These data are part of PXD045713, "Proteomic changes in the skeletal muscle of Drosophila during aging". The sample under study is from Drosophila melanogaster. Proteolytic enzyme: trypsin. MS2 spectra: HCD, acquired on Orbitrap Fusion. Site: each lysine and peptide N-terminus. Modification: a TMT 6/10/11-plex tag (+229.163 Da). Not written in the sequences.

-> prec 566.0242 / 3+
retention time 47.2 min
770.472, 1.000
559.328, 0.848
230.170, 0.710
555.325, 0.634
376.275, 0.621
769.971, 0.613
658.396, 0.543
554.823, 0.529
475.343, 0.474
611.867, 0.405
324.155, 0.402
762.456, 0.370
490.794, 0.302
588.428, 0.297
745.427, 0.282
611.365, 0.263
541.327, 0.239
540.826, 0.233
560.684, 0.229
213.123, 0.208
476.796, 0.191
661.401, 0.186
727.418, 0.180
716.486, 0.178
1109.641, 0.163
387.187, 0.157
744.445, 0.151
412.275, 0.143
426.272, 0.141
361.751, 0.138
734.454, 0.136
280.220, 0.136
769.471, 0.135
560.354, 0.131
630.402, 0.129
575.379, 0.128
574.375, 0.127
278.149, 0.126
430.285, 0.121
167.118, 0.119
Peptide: KYTEQLVK, 99%
Modified residues: only the fixed ones; Formula: C70[13C]12H137N14[15N]3O20; Calculated monoisotopic mass: 1695.0539 Da; Backbone bonds with an ion: 6 of 7; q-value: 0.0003; Taxon: Drosophila melanogaster; Precursor neutral mass: 1695.051 Da
Explained peaks:
376.275: y1
475.343: y2
588.428: y3
716.486: y4
1109.641: y7
555.325: y7++
426.272: b3++
490.794: b4++
554.823: b5++
611.365: b6++
560.354: p-NH3+++
230.170: intact tag
560.684: p-NH3+++ 13C